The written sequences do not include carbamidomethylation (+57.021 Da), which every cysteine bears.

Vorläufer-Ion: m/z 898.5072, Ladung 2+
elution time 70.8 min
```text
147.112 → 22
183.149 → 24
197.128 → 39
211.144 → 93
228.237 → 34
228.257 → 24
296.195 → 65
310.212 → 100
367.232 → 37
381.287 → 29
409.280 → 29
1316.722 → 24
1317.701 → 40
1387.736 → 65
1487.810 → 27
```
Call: LPVVATLEDLDEAALVK
Chance of being right: 90%
Calculated monoisotopic mass: 1794.9979 Da
Precursor error: +1.1 ppm
Bond coverage: 4 of 16
Explained peaks: y1+ = 147.112, a2+ = 183.149, internal-PV = 197.128, b2+ = 211.144, internal-PVV = 296.195, b3+ = 310.212, internal-PVVA = 367.232, a4+ = 381.287, b4+ = 409.280, y13+ = 1387.736

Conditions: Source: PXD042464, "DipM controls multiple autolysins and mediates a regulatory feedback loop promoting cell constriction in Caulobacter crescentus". This one is from Caulobacter vibrioides. Recorded for this sample: strain: NA1000 derivative; material: cells; extract: anti-FLAG co-immunoprecipitation after formaldehyde crosslinking. Protein cleavage by trypsin. Spectra were recorded on Q Exactive Plus using HCD fragmentation.